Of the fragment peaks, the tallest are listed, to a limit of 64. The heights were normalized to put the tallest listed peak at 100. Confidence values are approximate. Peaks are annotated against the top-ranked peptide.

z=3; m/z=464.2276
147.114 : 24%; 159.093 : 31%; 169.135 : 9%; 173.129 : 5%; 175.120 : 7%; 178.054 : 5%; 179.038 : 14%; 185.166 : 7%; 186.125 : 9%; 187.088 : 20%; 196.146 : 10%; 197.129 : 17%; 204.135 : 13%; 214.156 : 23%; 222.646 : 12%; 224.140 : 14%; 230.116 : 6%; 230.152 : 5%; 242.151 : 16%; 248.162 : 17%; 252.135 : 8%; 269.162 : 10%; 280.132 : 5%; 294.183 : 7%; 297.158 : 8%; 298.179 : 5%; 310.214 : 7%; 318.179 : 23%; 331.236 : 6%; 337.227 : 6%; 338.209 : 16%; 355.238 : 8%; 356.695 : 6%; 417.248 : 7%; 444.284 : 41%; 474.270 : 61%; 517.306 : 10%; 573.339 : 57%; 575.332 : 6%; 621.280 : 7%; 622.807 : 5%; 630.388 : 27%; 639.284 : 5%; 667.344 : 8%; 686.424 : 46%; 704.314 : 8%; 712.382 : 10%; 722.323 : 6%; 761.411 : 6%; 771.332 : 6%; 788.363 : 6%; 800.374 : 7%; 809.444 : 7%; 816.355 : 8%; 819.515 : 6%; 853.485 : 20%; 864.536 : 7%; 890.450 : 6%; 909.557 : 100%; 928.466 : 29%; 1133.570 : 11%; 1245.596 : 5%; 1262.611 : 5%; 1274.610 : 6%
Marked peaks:
y1: 147.114
immonium W: 159.093
y4²⁺: 222.646
a2: 230.116
y2-H2O: 230.152
y2: 248.162
internal PVT: 298.179
y4: 444.284
y5: 575.332
y10-H2O²⁺: 622.807
y6: 761.411
a6: 788.363
b6: 816.355
y7: 890.450
y9: 1133.570
y10-NH3: 1245.596
y10: 1262.611
Candidate: (cam)-AEDKEWMPVTK (confidence 60%); else AEDK(cam)EWMPVTK (confidence 15%); else AE(cam)DKEWMPVTK (confidence 10%); else anything else (confidence 15%)
These differ only in where the modification sits.
Protein: Small ribosomal subunit protein uS5 (RPS2, P15880); Neutral mass: 1389.661 Da

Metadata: The sample was prepared from Homo sapiens. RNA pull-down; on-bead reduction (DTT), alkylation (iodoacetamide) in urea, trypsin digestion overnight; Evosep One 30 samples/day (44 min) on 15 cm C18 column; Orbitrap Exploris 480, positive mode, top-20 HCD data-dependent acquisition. Digestion enzyme: trypsin. Instrument for these spectra: Orbitrap Exploris 480. Multiply charged fragments may be listed at their singly charged m/z, since the data were charge-deconvoluted.